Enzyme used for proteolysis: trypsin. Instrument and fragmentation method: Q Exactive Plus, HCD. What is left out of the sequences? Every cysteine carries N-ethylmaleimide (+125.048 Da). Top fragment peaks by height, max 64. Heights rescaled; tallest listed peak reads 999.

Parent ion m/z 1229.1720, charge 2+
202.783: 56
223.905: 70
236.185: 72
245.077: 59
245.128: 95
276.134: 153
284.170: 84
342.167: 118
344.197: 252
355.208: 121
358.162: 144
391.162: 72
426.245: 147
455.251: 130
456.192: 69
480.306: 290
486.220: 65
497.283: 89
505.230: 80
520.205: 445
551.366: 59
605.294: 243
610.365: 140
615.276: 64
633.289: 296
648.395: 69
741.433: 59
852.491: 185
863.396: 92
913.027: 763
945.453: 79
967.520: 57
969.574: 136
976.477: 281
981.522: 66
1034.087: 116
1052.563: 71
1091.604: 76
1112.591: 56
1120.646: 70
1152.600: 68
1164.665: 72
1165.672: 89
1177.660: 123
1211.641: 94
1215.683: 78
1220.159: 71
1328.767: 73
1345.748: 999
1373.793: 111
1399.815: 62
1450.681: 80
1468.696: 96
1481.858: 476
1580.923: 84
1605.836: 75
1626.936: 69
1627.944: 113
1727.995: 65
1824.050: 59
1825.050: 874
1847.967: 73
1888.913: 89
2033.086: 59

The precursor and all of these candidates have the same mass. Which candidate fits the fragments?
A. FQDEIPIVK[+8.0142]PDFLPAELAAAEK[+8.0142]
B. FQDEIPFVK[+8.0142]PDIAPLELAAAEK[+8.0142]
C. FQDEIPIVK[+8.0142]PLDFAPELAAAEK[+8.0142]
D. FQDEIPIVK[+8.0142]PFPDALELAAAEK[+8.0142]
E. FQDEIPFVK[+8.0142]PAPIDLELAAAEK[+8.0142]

Option E. Matching the b and y ions to the spectrum gives 16 for A, 24 for B, 16 for C, 18 for D and 26 for E.

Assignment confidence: 0.99
Fragment annotation: 236.185 (int(VK[+8.0142])), 245.077 (int(DE)), 245.128 (int(PF)), 276.134 (b2), 284.170 (y2), 344.197 (int(PFV)), 355.208 (y3), 358.162 (int(DEI)), 391.162 (b3), 426.245 (y4), 480.306 (int(PFVK[+8.0142])), 486.220 (int(QDEI)), 497.283 (y5), 520.205 (b4), 605.294 (a5), 610.365 (y6), 615.276 (b5-H2O), 633.289 (b5), 648.395 (int(PFVK[+8.0142]PA)), 741.433 (y14(2+)), 852.491 (y8), 913.027 (y17(2+)), 967.520 (y9), 969.574 (y18(2+)), 976.477 (b8), 1034.087 (y19(2+)), 1091.604 (y20(2+)), 1112.591 (b9), 1177.660 (y11), 1220.159 (precursor-H2O(2+)), 1345.748 (y13), 1481.858 (y14), 1580.923 (y15), 1605.836 (b14), 1727.995 (y16), 1825.050 (y17), 1847.967 (b16)